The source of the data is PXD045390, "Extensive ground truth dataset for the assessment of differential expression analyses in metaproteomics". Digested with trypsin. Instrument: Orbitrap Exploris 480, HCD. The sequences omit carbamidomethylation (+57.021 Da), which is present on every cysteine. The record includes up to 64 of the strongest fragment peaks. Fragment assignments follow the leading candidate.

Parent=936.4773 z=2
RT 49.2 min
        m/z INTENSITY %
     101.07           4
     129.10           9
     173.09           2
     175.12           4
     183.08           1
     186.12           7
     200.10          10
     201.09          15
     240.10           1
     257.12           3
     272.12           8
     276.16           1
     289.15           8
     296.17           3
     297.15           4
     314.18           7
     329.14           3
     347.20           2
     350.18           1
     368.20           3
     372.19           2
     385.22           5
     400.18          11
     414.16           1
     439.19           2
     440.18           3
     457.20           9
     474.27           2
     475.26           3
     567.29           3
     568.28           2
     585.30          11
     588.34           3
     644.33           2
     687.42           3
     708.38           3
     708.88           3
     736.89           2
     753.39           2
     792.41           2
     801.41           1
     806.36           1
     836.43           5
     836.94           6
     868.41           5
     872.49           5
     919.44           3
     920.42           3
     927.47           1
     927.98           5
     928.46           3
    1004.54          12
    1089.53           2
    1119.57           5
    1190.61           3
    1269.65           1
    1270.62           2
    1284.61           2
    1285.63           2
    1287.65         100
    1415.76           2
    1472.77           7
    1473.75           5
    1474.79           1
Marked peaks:
ion	m/z
y1	175.12
y2	276.16
y3	347.20
y4	475.26
y5	588.34
y6	687.42
y9	1004.54
y10	1119.57
y11	1190.61
y12	1287.65
y12 2+	644.33
y13	1415.76
y13 2+	708.38
y14	1472.77
y14 2+	736.89
y16 2+	836.43
b2	201.09
b3	272.12
b4	400.18
b5	457.20
b6	585.30
b8	753.39
b9	868.41
b13	1284.61
y12-H2O	1269.65
y12-NH3	1270.62
b2-H2O	183.08
b5-H2O	439.19
b5-NH3	440.18
b6-H2O	567.29
b6-NH3	568.28
a2	173.09
a4	372.19
parent-H2O 2+	927.47
internal GK	186.12
internal AQ	200.10
internal AQG	257.12
internal QGK	314.18
internal EAQ	329.14
internal AQGK	385.22
imm Q	101.07
y13 2+ isotope	708.88
y16 2+ isotope	836.94
Proposed sequence: AEAQGKPADSTEVLQATR
P(correct): 99%
Other contenders: none in contention
Modified residues: none | Elemental formula: C77H130N24O30 | Calculated monoisotopic mass: 1870.9385 Da | Error: +0.8 ppm | Share of listed intensity explained: 81% | Cleavages seen: 14 of 17 | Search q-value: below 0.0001 | Neutral mass: 1870.940 Da | Residues whose order the peaks leave open: A1-E2, S10-E12